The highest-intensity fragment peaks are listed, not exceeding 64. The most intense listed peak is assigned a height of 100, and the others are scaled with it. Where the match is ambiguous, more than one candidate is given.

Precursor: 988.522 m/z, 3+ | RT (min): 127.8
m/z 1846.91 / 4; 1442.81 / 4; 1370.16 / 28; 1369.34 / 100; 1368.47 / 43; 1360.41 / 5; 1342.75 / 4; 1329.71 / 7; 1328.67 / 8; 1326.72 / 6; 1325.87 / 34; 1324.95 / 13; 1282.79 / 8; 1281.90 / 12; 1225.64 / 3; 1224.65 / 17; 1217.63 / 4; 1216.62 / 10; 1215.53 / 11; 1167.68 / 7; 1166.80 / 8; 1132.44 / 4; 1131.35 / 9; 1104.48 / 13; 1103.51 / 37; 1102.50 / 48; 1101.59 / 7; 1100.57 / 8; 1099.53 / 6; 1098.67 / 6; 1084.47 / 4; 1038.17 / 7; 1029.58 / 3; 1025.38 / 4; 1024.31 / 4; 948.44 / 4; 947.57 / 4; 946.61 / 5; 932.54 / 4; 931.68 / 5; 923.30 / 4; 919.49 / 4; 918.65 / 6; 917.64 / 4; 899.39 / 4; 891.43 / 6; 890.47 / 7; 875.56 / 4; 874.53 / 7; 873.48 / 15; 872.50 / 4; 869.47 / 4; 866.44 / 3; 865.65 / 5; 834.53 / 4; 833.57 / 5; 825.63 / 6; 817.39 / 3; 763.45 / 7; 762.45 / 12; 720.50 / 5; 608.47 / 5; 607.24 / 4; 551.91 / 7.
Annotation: 762.45 -> y6, 890.47 -> y7, 1102.50 -> y9, 551.91 -> y9++, 1215.53 -> y10, 608.47 -> y10++, 1328.67 -> y11, 825.63 -> y14++, 918.65 -> y15++, 1131.35 -> y19++, 1166.80 -> y20++, 1224.65 -> y21++, 1281.90 -> y22++, 1324.95 -> y23++, 1368.47 -> y24++, 817.39 -> b8, 872.50 -> y7-H2O, 873.48 -> y7-NH3, 1084.47 -> y9-H2O, 1100.57 -> a11, 763.45 -> y6 isotope, 874.53 -> y7-NH3 isotope, 1103.51 -> y9 isotope, 1216.62 -> y10 isotope, 1329.71 -> y11 isotope
Best match: NLSSDDANVLVWHALLLPDQPPYHLK(+8.01)
Assignment confidence: high
Chemical formula: C130[13C]6H207N33[15N]2O39; Calculated monoisotopic mass: 2962.5432 Da; Matched intensity: 48%; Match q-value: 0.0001; Organism: Homo sapiens

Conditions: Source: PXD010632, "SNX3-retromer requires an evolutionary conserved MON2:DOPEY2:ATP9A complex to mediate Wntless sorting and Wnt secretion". organism=Homo sapiens. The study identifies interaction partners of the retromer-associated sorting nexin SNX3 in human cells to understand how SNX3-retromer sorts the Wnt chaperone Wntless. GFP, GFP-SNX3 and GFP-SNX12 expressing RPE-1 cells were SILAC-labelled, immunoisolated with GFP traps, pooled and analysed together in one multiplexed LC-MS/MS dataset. Proteins were cut into peptides with trypsin. Instrument used: LTQ Orbitrap Velos. Fragmentation used: CID. Low-resolution MS/MS; allow 0.5 m/z on fragment masses.